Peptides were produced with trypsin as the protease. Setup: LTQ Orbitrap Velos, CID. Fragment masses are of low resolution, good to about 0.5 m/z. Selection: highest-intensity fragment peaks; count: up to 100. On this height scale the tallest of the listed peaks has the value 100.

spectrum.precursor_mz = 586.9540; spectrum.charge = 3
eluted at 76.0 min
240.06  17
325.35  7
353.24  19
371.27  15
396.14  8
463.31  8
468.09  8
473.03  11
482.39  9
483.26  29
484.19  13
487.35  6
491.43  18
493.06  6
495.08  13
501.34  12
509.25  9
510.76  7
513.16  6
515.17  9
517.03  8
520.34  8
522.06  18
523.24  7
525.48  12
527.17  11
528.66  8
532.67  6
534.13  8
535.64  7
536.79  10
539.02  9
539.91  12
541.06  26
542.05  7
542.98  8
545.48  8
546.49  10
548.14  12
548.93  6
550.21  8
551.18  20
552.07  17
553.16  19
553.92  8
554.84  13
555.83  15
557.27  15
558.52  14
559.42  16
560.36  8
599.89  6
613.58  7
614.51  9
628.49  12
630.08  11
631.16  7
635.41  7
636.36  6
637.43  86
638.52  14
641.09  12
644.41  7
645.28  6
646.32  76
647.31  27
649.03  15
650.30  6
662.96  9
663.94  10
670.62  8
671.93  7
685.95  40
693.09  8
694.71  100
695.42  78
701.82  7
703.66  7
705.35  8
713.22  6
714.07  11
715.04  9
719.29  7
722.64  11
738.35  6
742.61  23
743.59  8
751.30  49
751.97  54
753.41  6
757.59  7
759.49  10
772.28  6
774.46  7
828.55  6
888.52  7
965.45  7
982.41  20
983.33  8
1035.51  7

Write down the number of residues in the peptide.
Length: 14 residues.

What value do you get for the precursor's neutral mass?
1757.840 Da [(m/z − 1.00728) × 3].

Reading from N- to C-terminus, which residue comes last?
That is lysine (K).

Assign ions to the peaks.
396.14 -> y3 | 483.26 -> y4 | 646.32 -> y5 | 759.49 -> y6 | 888.52 -> y7 | 1035.51 -> y8 | 637.43 -> y10++ | 694.71 -> y11++ | 751.30 -> y12++ | 371.27 -> b3 | 557.27 -> b9++ | 685.95 -> y11-H2O++ | 240.06 -> b2-H2O | 353.24 -> b3-H2O | 468.09 -> b4-H2O | 647.31 -> y5 iso1

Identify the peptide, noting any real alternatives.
{"EQLDTHM(ox)ELYSQLK(+8)": "high, 99%"}

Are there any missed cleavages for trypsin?
Zero missed sites.

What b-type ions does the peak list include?
b3 and b9.

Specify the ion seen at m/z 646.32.
The ion observed at m/z 646.32 is y5. It represents the last 5 residues (YSQLK), charge 1+.